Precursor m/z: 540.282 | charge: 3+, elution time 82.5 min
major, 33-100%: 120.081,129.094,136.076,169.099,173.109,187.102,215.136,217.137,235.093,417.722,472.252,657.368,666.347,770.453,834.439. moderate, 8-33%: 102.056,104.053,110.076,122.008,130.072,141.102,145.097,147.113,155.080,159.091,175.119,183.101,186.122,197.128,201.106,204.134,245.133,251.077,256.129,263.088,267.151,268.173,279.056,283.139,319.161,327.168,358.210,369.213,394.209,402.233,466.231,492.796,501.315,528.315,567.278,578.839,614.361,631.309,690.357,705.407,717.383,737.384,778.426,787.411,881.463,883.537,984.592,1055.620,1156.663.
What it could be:
- LC(mmts)EATATILGKPAER [99%]
Modifications: methylthio (MMTS) blocking on C2
Calculated mass: 1617.8218 Da
Matched intensity: 27%
Bond coverage: 10 of 14
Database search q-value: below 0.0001
Order not fixed by the main ion series: L1-C2, G10-K11, P12-E14
Peak identities:
- imm E, 102.06
- y1, 175.12
- a2, 235.09
- b2, 263.09
- y4, 472.25
- y9²⁺, 492.80
- y10²⁺, 528.32
- y11²⁺, 578.84
- y12²⁺, 614.36
- y6, 657.37
- y7, 770.45
- y8, 883.54
- y9, 984.59
- y10, 1055.62
- y11, 1156.66

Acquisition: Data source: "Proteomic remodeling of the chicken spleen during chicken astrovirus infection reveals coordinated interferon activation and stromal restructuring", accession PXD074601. Sample origin: Gallus gallus. The sample: strain: specific-pathogen-free White Leghorn; material: spleen; time: 4 days post-infection. The protein sample was treated with trypsin for digestion. Acquired on Q Exactive.